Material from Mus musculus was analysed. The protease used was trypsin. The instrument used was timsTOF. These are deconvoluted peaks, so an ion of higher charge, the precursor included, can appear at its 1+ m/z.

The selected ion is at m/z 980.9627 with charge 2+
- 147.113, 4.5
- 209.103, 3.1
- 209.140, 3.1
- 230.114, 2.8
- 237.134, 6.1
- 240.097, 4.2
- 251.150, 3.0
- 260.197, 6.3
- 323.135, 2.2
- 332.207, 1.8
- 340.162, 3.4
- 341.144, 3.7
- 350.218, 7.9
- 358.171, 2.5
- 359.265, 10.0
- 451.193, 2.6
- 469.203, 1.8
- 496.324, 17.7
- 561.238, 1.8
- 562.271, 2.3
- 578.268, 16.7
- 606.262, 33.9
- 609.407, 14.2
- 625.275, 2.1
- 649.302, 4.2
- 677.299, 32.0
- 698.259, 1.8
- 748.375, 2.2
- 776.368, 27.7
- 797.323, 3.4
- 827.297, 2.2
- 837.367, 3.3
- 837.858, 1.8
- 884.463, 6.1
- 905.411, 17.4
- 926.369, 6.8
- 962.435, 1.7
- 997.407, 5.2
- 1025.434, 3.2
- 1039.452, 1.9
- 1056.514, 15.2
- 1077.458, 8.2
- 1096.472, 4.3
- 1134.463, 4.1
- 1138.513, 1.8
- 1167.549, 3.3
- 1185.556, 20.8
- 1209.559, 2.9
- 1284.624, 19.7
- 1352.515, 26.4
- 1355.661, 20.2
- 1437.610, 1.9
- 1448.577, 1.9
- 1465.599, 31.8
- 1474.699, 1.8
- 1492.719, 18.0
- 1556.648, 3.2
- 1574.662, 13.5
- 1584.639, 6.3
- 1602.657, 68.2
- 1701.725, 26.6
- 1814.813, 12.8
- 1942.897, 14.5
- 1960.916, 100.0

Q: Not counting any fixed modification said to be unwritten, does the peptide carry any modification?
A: Yes, report cyclisation to pyroglutamate on the N-terminus and carbamidomethylation on C11.

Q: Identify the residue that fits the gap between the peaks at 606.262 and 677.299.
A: The residue matching the gap of 71.037 is alanine (A), residue mass 71.037.

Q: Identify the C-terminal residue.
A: That is lysine (K).

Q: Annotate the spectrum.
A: y1 147.113, HA internal 209.103, HV-CO internal 209.140, QT internal 230.114, HV internal 237.134, b2 240.097, IH internal 251.150, y2 260.197, b3-H2O 323.135, QTQ-H2O internal 340.162, b3 341.144, IHV internal 350.218, QTQ internal 358.171, y3 359.265, b4-H2O 451.193, b4 469.203, y4 496.324, a5 578.268, b5 606.262, y5 609.407, a6 649.302, b6 677.299, a7 748.375, b7 776.368, y7 884.463, b8 905.411, b9 962.435, y9 1056.514, b10 1077.458, y10-H2O 1167.549, y10 1185.556, y11 1284.624, b12 1352.515, y12 1355.661, a13 1437.610, b13-NH3 1448.577, b13 1465.599, y13-H2O 1474.699, y13 1492.719, a14 1574.662, b14-H2O 1584.639, b14 1602.657, b15 1701.725, b16 1814.813, precursor 1960.916

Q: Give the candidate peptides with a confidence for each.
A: [-17.0265]-QQTQHAVEGDC[+57.0215]DIHVLK
Confidence: 0.99

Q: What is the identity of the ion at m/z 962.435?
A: m/z 962.435 is due to b9, that is, the first 9 residues (QQTQHAVEG), charge 1+.